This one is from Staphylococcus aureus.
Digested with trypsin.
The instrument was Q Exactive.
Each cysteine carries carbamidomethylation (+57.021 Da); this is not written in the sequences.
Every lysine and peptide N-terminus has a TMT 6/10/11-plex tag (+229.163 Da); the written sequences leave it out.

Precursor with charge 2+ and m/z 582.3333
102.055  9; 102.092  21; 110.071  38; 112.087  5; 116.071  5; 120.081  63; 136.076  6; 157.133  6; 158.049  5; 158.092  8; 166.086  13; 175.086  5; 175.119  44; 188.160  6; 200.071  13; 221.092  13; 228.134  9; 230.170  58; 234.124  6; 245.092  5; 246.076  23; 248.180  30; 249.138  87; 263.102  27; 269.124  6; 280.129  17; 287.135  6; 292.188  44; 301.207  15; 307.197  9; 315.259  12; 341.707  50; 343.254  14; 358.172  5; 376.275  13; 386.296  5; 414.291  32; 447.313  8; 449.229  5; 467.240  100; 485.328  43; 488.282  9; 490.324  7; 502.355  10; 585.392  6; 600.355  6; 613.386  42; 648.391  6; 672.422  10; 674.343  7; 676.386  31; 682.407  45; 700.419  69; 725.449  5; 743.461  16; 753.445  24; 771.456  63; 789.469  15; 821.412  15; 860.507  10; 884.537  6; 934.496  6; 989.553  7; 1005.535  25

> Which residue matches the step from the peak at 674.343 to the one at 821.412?
The step is 147.069; phenylalanine (F) has residue mass 147.068 and matches it.

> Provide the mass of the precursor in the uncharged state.
1162.652 Da, where the mass equals 2 times (m/z − 1.00728).

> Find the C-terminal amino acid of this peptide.
Arginine [R].

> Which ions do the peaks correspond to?
175.12,y_1 +R
488.28,y_4 +IAE
674.34,y_6 +GE
821.41,y_7 +F
343.25,b_1 +L
490.32,b_2 +F
676.39,b_4 +GE
789.47,b_5 +I
860.51,b_6 +A
989.55,b_7 +E
158.09,y_1-NH3
287.14,y_2-NH3
358.17,y_3-NH3
771.46,b_5-H2O
315.26,a_1
648.39,a_4
102.06,E immonium
112.09,R-NH3 immonium
120.08,F immonium
230.17,whole tag

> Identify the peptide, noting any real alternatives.
LFGEIAER
Confidence: 0.99

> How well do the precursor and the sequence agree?
The calculated m/z comes out at 582.3347, for an error of -2.5 ppm.